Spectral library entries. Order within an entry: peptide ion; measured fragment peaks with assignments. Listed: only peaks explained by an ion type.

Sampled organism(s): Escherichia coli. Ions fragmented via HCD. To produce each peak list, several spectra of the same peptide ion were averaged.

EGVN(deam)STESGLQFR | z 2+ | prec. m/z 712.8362
1139.532  100% "y10"
707.383  77% "y6"
937.473  75% "y8"
187.072  73% "b2"
836.426  48% "y7"
1024.505  36% "y9"
620.353  35% "y5"
450.246  22% "y3"
268.129  21% "b3-H2O"
322.187  21% "y2"
169.061  19% "b2-H2O"
175.119  19% "y1"
129.102  16% "int. GV-CO"
383.156  13% "b4-H2O"
175.072  11% "int. N(deam)S-CO"
286.140  11% "b3"
470.186  10% "b5-H2O"
203.066  9% "int. N(deam)S"
258.145  9% "a3"
563.330  8% "y4"
1122.512  8% "y10-NH3"
1121.521  7% "y10-H2O"
619.804  6% "y11++"
818.418  6% "y7-H2O"
231.097  6% "int. TE"
215.103  5% "int. VN(deam)"
302.134  5% "int. VN(deam)S"
120.081  5% "immonium F"
159.077  5% "a2"
157.097  5% "int. GV"
102.055  4% "a1"
919.466  4% "y8-H2O"
1006.493  3% "y9-H2O"
433.221  3% "y3-NH3"
401.166  3% "b4"
284.124  3% "int. VN(deam)S-H2O"
819.411  3% "y7-H2O isotope"
Match probability: 99%

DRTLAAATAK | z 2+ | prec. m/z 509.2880
129.102  100% "y1-H2O"
147.113  93% "y1"
84.081  66% "immonium K-NH3"
130.086  62% "y1-NH3"
218.150  52% "y2"
451.774  35% "y9++"
699.378  30% "b7"
74.061  23% "immonium T"
800.427  22% "b8"
628.340  21% "b6"
871.462  21% "b9"
319.197  19% "y3"
500.283  17% "precursor-H2O++"
86.097  15% "immonium L/I"
782.415  15% "b8-H2O"
200.139  14% "y2-H2O"
843.467  13% "a9"
557.304  11% "b5"
255.109  10% "b2-NH3"
391.711  8% "b8-H2O++"
671.383  8% "a7"
772.429  7% "a8"
390.234  6% "y4"
532.309  6% "y6"
746.440  5% "y8"
272.136  5% "b2"
201.124  5% "y2-NH3"
442.769  5% "y9-H2O++"
88.040  5% "a1"
461.272  5% "y5"
101.108  5% "immonium K"
400.717  4% "b8++"
600.346  3% "a6"
314.674  3% "b6++"
Match probability: 99%

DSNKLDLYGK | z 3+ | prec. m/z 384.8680
129.102  100% "y1-H2O"
204.135  91% "y2"
367.198  78% "y3"
136.076  67% "immonium Y"
175.072  46% "a2"
147.113  45% "y1"
130.087  31% "y1-NH3"
595.309  29% "y5"
708.393  25% "y6"
480.282  24% "y4"
186.124  19% "y2-H2O"
673.315  18% "b6"
203.066  13% "b2"
243.145  11% "int. NK"
184.104  10% "y3++"
475.769  10% "y8++"
558.288  10% "b5"
418.748  9% "y7++"
467.257  9% "y8-NH3++"
187.108  8% "y2-NH3"
471.257  7% "int. NKLD"
540.278  6% "b5-H2O"
185.056  5% "b2-H2O"
410.233  5% "y7-NH3++"
836.488  5% "y7"
541.264  4% "b5-NH3"
357.214  4% "int. KLD"
101.108  4% "immonium K"
342.203  4% "int. LDL"
202.082  3% "int. SN"
356.230  3% "int. NKL"
Match probability: 99%

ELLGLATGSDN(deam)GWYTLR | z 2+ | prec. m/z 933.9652
1270.575  100% "y11"
1341.612  99% "y12"
795.417  89% "y6"
1169.526  81% "y10"
215.140  59% "a2"
243.135  58% "b2"
910.443  53% "y7"
395.230  39% "b4-H2O"
1511.719  35% "y14"
413.241  35% "b4"
175.120  33% "y1"
338.209  30% "b3-H2O"
1112.505  25% "y9"
1025.473  19% "y8"
552.319  18% "y4"
136.076  18% "immonium Y"
389.252  16% "y3"
498.331  16% "a5"
1323.604  15% "y12-H2O"
1454.698  14% "y13"
242.151  13% "int. GLA"
508.315  12% "b5-H2O"
225.124  11% "b2-H2O"
288.204  10% "y2"
738.394  10% "y5"
892.434  10% "y7-H2O"
526.326  10% "b5"
230.115  9% "int. ATG"
356.220  9% "b3"
1252.568  8% "y11-H2O"
212.104  8% "int. ATG-H2O"
355.236  7% "int. LGLA"
199.181  7% "int. LL-CO"
597.362  7% "b6"
1624.802  7% "y15"
385.246  7% "a4"
662.301  7% "y12-H2O++"
227.176  7% "int. LL"
569.369  6% "a6"
Match probability: 99%

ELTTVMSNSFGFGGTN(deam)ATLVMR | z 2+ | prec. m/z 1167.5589
690.397  100% "y6"
1224.608  98% "y12"
1790.824  93% "y17"
1659.785  84% "y16"
1020.516  84% "y10"
427.219  61% "b4-H2O"
526.288  58% "b5-H2O"
1458.709  52% "y14"
1572.752  41% "y15"
306.159  38% "y2"
805.425  31% "y7"
175.119  30% "y1"
405.228  29% "y3"
963.492  26% "y9"
619.360  24% "y5"
243.134  23% "b2"
544.303  21% "b5"
326.171  21% "b3-H2O"
1773.805  18% "y17-NH3"
284.160  17% "int. TTV-H2O"
518.312  17% "y4"
1889.895  16% "y18"
1642.763  16% "y16-NH3"
657.328  15% "b6-H2O"
201.123  14% "int. TV"
906.474  12% "y8"
516.304  12% "a5"
445.230  12% "b4"
344.182  11% "b3"
1772.814  10% "y17-H2O"
1555.729  9% "y15-NH3"
1641.777  9% "y16-H2O"
173.128  9% "int. TV-CO"
744.359  8% "b7-H2O"
675.336  8% "b6"
787.410  7% "y7-H2O"
225.123  7% "b2-H2O"
302.171  7% "int. TTV"
1990.944  6% "y19"
Match probability: 99%